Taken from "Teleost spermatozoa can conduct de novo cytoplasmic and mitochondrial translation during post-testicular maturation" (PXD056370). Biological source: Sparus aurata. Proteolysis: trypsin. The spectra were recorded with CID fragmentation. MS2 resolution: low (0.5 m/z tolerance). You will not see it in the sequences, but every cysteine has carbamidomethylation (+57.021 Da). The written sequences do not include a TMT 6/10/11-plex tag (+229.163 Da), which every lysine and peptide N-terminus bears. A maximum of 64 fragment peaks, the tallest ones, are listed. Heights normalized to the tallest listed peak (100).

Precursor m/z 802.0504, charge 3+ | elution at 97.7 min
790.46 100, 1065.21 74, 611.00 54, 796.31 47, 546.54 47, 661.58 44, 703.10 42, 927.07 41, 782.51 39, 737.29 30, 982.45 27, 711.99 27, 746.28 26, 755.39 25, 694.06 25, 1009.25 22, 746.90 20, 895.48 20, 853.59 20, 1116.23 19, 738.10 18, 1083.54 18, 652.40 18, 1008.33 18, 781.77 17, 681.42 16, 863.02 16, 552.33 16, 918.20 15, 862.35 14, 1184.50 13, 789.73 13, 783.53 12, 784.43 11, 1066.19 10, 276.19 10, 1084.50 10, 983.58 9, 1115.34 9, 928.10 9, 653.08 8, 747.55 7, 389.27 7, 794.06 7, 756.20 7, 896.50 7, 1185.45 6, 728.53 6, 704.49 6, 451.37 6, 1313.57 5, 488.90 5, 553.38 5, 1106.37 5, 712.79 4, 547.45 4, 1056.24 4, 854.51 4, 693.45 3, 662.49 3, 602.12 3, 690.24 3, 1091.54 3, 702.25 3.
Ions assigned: 276.19 y2, 389.27 y3, 552.33 y4, 681.42 y5, 782.51 y6, 895.48 y7, 982.45 y8, 1083.54 y9, 1184.50 y10, 1313.57 y11, 704.49 b4, 488.90 b7 2+, 1091.54 b8, 546.54 b8 2+, 611.00 b9 2+, 661.58 b10 2+, 711.99 b11 2+, 755.39 b12 2+, 862.35 b14 2+, 927.07 b15 2+, 1008.33 b16 2+, 1065.21 b17 2+, 1115.34 b18 2+, 652.40 b10-H2O 2+, 746.28 b12-H2O 2+, 853.59 b14-H2O 2+, 796.31 prec-H2O 3+, 553.38 y4 isotope, 783.53 y6 isotope, 896.50 y7 isotope, 983.58 y8 isotope, 1084.50 y9 isotope, 1185.45 y10 isotope
Best candidate: YHSSQSGDETTSLTEYLTR [99%]
Modified residues: only the fixed ones
Chemical formula: C99[13C]4H159N26[15N]O39
Theoretical neutral mass: 2403.1393 Da
Precursor error: -4.1 ppm
Bond coverage: 13 of 18
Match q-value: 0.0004
Measured neutral mass: 2403.129 Da